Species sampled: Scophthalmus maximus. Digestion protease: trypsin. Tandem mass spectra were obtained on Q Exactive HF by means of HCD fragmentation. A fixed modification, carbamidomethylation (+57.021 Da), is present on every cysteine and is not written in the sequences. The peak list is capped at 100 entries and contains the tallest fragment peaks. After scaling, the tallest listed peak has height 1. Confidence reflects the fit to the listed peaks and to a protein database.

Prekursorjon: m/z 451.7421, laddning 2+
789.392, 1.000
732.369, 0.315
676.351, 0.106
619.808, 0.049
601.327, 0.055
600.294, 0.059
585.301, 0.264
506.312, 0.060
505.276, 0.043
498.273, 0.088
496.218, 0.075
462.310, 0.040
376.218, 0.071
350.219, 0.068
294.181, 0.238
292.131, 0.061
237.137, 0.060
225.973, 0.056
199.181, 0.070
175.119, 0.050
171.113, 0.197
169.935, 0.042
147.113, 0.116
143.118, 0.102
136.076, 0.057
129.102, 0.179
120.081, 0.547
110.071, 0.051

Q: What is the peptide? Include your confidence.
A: IGFSGFFK
Match probability: 99%

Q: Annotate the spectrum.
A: 120.081 = F immonium, 129.102 = y1-H2O, 143.118 = a2, 147.113 = y1, 171.113 = b2, 292.131 = internal GFS, 294.181 = y2, 498.273 = y4, 585.301 = y5, 732.369 = y6, 789.392 = y7

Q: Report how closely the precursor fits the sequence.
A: Theoretical m/z = 451.7422, thus error = -0.2 ppm.